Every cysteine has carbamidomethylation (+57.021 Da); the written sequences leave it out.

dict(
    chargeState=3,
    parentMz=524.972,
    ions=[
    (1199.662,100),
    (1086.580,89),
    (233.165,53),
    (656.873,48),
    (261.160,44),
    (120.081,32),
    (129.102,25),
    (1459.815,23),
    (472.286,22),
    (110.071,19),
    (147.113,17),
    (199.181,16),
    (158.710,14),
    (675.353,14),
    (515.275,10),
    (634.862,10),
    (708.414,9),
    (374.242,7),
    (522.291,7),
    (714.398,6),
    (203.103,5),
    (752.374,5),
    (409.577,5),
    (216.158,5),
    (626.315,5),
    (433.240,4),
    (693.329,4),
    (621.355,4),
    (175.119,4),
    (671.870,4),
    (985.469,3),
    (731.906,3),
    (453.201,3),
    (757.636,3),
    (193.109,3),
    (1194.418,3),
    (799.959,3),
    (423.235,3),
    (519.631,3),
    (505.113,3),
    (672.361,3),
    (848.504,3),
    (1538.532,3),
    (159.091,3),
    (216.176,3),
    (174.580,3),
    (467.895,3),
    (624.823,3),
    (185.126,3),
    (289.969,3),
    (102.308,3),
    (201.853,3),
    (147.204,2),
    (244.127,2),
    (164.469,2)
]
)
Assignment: IFILGPSHHVPLSR
Estimated probability: 0.99
Monoisotopic mass: 1571.8936 Da
Intensity explained: 68%
Bond coverage: 9 of 13
Residues whose order the peaks leave open: P6-S7, H9-V10, P11-S13
Ions assigned:
m/z 110.07: imm(H)
m/z 120.08: imm(F)
m/z 175.12: y1+
m/z 233.17: a2+
m/z 261.16: b2+
m/z 374.24: b3+
m/z 423.24: y7++
m/z 472.29: y4+
m/z 515.28: y9++
m/z 656.87: y12++
m/z 708.41: y6+
m/z 1086.58: y10+
m/z 1199.66: y11+
m/z 1459.82: y13+

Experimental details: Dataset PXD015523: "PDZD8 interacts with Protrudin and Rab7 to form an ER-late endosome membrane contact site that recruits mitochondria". The sample analysed here came from Homo sapiens. DSP-crosslinked HCT116 lysates; antibody pull-down on protein G magnetic beads, on-column trypsin digestion, C18 StageTips; 50 cm PepMap column, 140 min gradient, Q Exactive Plus, data-dependent top-10 HCD; MaxQuant/Andromeda peak lists. Experimental condition: strain: HCT116; material: cells; treatment: DSP crosslinking; extract: immunoprecipitation, on-bead tryptic digest. The proteins were cleaved with trypsin. Acquisition was done on Q Exactive Plus. The peak lists were processed by MaxQuant, which moves fragments of known charge to their 1+ m/z.